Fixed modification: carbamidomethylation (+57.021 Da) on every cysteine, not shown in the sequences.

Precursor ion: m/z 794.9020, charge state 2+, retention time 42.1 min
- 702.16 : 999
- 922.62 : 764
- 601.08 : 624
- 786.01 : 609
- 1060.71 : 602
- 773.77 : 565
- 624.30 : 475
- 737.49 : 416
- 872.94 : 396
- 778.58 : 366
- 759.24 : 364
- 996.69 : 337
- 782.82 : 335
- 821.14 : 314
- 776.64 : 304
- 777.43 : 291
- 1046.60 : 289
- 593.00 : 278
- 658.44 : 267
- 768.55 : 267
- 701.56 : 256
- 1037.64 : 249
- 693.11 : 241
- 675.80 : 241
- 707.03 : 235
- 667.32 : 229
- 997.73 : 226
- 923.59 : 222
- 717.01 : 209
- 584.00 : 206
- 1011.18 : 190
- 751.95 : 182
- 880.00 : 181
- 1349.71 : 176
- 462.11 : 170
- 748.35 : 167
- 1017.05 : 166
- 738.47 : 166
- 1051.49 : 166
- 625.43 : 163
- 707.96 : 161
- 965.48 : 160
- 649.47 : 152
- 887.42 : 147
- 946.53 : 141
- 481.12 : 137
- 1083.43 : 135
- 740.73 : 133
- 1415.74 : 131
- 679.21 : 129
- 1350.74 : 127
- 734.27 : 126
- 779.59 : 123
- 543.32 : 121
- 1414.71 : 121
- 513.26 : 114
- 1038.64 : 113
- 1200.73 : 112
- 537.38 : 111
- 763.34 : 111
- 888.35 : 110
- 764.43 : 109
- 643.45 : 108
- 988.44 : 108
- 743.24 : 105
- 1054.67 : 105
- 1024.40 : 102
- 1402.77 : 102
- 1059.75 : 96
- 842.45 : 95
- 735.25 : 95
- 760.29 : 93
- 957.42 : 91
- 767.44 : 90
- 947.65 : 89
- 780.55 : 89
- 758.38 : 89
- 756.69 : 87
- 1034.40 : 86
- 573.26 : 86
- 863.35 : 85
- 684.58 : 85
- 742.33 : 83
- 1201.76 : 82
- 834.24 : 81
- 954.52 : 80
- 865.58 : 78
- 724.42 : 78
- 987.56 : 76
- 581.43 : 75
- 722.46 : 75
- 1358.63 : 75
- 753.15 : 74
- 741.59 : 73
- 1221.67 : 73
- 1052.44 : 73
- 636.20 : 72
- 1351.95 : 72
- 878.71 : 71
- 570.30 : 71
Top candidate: SVSDYDGKLSSFKR
Probability: 99%
Calculated monoisotopic mass: 1587.7893 Da | Mass error: +0.1 ppm | Matched intensity: 33% | Bonds covered: 11 of 13 | Source protein: Protein disulfide-isomerase (P4hb, P09103) | Organism: Mus musculus | Precursor neutral mass: 1587.789 Da | Residues whose order the peaks leave open: S1-V2, F12-K13
Fragment ions: 537.38 y4 | 570.30 b11(2+) | 601.08 y10(2+) | 624.30 y5 | 625.43 y5 13C | 658.44 y11(2+) | 667.32 b6 | 702.16 y12(2+) | 724.42 b7 | 737.49 y6 | 738.47 y6 13C | 786.01 precursor-H2O(2+) | 865.58 y7 | 922.62 y8 | 923.59 y8 13C | 965.48 b9 | 1037.64 y9 | 1038.64 y9 13C | 1200.73 y10 | 1201.76 y10 13C | 1402.77 y12 | 1414.71 b13 | 1415.74 b13 13C

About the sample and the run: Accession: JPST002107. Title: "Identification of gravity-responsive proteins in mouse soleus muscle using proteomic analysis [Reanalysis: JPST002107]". Taxon: Mus musculus. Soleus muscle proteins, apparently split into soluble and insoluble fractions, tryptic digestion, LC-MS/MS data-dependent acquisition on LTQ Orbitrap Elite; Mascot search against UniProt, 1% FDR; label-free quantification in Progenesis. Proteins were digested with trypsin. Acquired on LTQ Orbitrap Elite. Expect fragment mass errors of up to 0.5 m/z.